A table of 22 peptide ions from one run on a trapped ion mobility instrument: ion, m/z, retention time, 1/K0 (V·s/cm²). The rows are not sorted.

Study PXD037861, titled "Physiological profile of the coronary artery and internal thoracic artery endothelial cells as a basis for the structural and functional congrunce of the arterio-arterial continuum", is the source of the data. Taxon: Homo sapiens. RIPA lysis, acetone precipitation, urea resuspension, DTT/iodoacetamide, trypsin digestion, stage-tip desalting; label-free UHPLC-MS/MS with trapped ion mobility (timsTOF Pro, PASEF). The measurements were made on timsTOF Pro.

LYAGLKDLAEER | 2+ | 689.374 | 20.3 min | 1.034
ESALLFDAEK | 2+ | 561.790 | 21.0 min | 0.884
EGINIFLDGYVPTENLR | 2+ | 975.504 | 37.7 min | 1.169
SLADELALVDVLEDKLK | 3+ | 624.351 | 43.8 min | 0.928
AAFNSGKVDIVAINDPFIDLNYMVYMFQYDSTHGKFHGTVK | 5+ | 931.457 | 46.1 min | 1.093
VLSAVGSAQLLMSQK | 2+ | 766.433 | 27.8 min | 1.119
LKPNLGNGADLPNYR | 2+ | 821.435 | 18.2 min | 1.059
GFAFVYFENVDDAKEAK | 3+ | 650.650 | 30.6 min | 0.919
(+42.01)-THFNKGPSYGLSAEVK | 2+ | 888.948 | 17.6 min | 1.112
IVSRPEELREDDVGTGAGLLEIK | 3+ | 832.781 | 25.1 min | 0.991
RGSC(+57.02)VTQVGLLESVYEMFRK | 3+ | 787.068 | 40.0 min | 1.029
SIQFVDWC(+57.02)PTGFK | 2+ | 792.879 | 33.2 min | 1.034
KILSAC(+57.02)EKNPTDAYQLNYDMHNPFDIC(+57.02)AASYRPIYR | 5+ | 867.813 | 30.1 min | 1.063
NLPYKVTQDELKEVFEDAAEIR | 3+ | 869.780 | 37.8 min | 1.063
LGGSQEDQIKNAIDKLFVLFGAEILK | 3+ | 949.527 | 47.2 min | 1.079
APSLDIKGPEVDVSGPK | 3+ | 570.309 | 21.5 min | 0.877
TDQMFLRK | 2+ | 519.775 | 11.5 min | 0.856
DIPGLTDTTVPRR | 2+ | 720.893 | 19.1 min | 1.027
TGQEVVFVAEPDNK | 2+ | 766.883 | 18.8 min | 1.027
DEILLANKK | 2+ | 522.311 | 11.4 min | 0.867
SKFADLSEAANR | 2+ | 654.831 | 13.0 min | 0.955
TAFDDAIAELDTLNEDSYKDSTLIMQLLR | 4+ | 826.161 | 47.0 min | 1.050